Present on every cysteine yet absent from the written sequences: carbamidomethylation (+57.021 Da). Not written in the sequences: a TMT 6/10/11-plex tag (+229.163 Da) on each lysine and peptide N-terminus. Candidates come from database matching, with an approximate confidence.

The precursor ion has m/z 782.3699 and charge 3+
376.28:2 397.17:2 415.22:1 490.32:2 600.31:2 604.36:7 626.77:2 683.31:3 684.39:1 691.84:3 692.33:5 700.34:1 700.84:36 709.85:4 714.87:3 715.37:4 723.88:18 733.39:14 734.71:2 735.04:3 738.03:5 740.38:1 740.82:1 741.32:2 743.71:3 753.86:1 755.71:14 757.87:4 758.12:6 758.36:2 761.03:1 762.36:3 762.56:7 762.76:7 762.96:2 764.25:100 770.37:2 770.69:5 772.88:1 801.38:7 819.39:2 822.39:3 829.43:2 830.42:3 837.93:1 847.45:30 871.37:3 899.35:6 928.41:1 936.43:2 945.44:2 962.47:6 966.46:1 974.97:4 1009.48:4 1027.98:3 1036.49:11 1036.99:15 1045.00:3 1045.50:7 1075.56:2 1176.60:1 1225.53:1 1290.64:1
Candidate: S(ph)CNIDRNTIDNENNK (0.99)
Modified residues: phosphorylation on S1
Mass error: -0.2 ppm
Backbone bonds with an ion: 11 of 14
Measured neutral mass: 2344.088 Da
Labelled peaks:
- y(1) +K, 376.28
- y(2) +N, 490.32
- y(3) +N, 604.36
- y(5) +NE, 847.45
- y(6) +D, 962.47
- y(7) +I, 1075.56
- y(8) +T, 1176.60
- y(9) +N, 1290.64
- y(10) 2+ +R, 723.88
- y(12) 2+ +ID, 837.93
- y(14) 2+ +CN, 974.97
- b(1) +S(ph), 397.17
- b(5), 899.35
- b(12) 2+, 871.37
- y(5)-H2O, 829.43
- y(5)-NH3, 830.42
- y(5)-H2O 2+, 415.22
- y(6)-NH3, 945.44
- y(10)-H2O 2+, 714.87
- y(10)-NH3 2+, 715.37
- y(11)-NH3 2+, 772.88
- y(14)-NH3 2+, 966.46
- b(5)-H3PO4, 801.38
- b(8)-H2O 2+, 626.77
- b(9)-H2O 2+, 683.31
- b(10)-H3PO4 2+, 700.84
- b(10)-H2O 2+, 740.82
- b(10)-NH3 2+, 741.32
- b(11)-H3PO4 2+, 757.87
- b(12)-H3PO4 2+, 822.39
- b(14)-H3PO4 2+, 936.43

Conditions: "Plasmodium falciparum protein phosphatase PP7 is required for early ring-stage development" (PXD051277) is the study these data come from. The biological material was derived from Plasmodium falciparum 3D7. Experimental condition: strain: 3D7 DiCre PP7-HA:loxP; material: schizonts (saponin-lysed parasite pellet); medium: RPMI 1640 with Albumax II in human erythrocytes; extract: SMOAC phosphopeptide enrichment, basic reversed-phase fractionation; tmt channels: vehicle (DMSO) vs rapamycin-induced PP7 disruption, 5 each; fraction: fraction 4. The proteins underwent trypsin digestion. Acquired on Orbitrap Eclipse with CID.